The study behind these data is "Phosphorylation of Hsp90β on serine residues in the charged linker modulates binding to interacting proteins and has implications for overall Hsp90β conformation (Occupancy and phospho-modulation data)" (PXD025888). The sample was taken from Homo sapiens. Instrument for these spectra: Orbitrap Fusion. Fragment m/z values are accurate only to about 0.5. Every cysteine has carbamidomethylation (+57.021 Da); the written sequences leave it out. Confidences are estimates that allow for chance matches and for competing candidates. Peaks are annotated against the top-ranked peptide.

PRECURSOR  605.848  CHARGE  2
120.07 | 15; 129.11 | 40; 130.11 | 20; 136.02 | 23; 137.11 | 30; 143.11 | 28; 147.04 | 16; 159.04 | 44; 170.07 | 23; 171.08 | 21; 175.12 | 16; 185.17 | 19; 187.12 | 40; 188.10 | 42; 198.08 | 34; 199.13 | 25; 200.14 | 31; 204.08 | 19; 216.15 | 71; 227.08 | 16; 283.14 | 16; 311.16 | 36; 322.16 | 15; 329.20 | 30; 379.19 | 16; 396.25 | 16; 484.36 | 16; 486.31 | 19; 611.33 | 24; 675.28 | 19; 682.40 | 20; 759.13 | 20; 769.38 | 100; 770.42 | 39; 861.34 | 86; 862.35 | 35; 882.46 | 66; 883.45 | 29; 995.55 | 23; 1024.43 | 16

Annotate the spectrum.
- y1-H2O, 137.11
- a2, 188.10
- b2-H2O, 198.08
- b2, 216.15
- b3-H2O, 311.16
- b3, 329.20
- y3-NH3, 379.19
- y3, 396.25
- y5, 611.33
- y6, 682.40
- y7, 769.38
- y7 isotope, 770.42
- y8, 882.46
- y8 isotope, 883.45
- y9, 995.55

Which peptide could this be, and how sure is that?
NTLISASQQLK[Label:13C(6)15N(2)] (0.99)